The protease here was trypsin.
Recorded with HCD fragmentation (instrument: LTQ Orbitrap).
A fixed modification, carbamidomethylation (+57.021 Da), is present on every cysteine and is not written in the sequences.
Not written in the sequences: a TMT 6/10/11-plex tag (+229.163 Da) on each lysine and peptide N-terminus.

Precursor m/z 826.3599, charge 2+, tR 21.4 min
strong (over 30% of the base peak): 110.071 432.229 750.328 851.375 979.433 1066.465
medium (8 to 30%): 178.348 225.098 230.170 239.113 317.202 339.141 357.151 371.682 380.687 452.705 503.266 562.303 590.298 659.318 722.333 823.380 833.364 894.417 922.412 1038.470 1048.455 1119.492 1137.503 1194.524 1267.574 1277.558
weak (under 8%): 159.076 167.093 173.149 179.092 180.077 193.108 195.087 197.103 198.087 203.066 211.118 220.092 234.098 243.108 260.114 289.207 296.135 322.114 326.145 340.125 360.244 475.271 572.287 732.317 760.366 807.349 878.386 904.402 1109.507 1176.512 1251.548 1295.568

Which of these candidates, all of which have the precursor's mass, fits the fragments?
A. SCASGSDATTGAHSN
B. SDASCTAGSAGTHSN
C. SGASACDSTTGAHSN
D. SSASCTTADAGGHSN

Answer: B
The number of matched b and y ions is 5 for A, 14 for B, 6 for C and 8 for D.

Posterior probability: 99%
Identified fragments:
y2 +SN: 220.092
y3 +H: 357.151
b1 +S: 317.202
b2 +D: 432.229
b3 +A: 503.266
b4 +S: 590.298
b5 +C: 750.328
b6 +T: 851.375
b7 +A: 922.412
b8 +G: 979.433
b9 +S: 1066.465
b10 +A: 1137.503
b11 +G: 1194.524
b12 +T: 1295.568
y2-NH3: 203.066
y3-H2O: 339.141
y3-NH3: 340.125
b4-H2O: 572.287
b5-H2O: 732.317
b6-H2O: 833.364
b7-H2O: 904.402
b9-H2O: 1048.455
b10-H2O: 1119.492
b11-H2O: 1176.512
b12-H2O: 1277.558
a1: 289.207
a3: 475.271
a4: 562.303
a5: 722.333
a6: 823.380
a7: 894.417
a9: 1038.470
a10: 1109.507
a12: 1267.574
AS internal: 159.076
HS-CO internal: 197.103
TH-CO internal: 211.118
HS internal: 225.098
TH internal: 239.113
GTH internal: 296.135
THS internal: 326.145
immonium H: 110.071
cleaved tag: 230.170